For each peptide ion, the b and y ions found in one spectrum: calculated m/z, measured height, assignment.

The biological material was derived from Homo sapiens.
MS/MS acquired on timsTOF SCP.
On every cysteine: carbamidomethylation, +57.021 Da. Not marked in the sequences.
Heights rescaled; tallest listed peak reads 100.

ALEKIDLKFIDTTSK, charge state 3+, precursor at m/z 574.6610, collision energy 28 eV
```text
234.145|54.9% = y2;
314.171|46.9% = b3;
335.193|62.8% = y3;
436.240|54.9% = y4;
442.266|19.5% = b4;
470.261|96.5% = y8++;
526.803|50.4% = y9++;
529.816|44.2% = b9++;
551.267|58.4% = y5;
584.316|52.2% = y10++;
640.858|67.2% = y11++;
643.871|64.6% = b11++;
664.351|44.2% = y6;
670.377|100.0% = b6;
704.906|49.6% = y12++;
769.427|43.4% = y13++;
783.461|43.4% = b7;
811.420|54.0% = y7;
825.969|32.7% = y14++;
911.556|65.5% = b8;
1052.599|10.6% = y9
```

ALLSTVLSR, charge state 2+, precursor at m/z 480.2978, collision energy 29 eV
```text
298.213|100.0% = b3;
474.303|59.5% = y4;
575.351|73.4% = y5;
662.383|75.9% = y6;
775.467|51.9% = y7;
888.551|45.6% = y8
```

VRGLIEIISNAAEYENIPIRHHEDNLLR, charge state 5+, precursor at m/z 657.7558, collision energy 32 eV
```text
401.287|33.0% = y3;
426.282|18.3% = b4;
448.733|40.0% = y7++;
515.330|31.3% = y4;
517.262|100.0% = y8++;
539.366|44.3% = b5;
630.357|25.2% = y5;
668.409|51.3% = b6;
700.381|60.9% = y11++;
756.923|54.8% = y12++;
781.493|71.3% = b7;
813.945|64.4% = y13++;
878.466|40.9% = y14++;
894.577|18.3% = b8;
896.458|34.8% = y7;
959.998|62.6% = y15++;
981.609|46.1% = b9;
1024.519|73.9% = y16++;
1126.624|8.7% = b20++;
1196.094|39.1% = y20++
```

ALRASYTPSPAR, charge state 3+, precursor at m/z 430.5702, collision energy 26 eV
```text
264.150|100.0% = y5++;
343.209|56.5% = y3;
396.206|85.9% = y7++;
412.267|71.7% = b4;
430.241|62.0% = y4;
430.735|38.0% = b8++;
499.299|70.7% = b5;
527.294|54.3% = y5;
558.296|34.8% = b11++;
662.362|51.1% = b6;
763.410|22.8% = b7;
791.405|41.3% = y7
```

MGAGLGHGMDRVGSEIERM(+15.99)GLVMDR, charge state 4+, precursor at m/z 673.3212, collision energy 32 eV
```text
290.146|20.4% = y2;
421.186|100.0% = y3;
430.212|20.4% = b5;
487.233|45.4% = b6;
542.245|48.1% = b11++;
591.779|74.1% = b12++;
618.315|92.6% = y10++;
681.314|68.5% = b8;
754.863|55.6% = y13++;
804.398|74.1% = y14++;
812.354|23.1% = b9;
837.396|38.0% = y7
```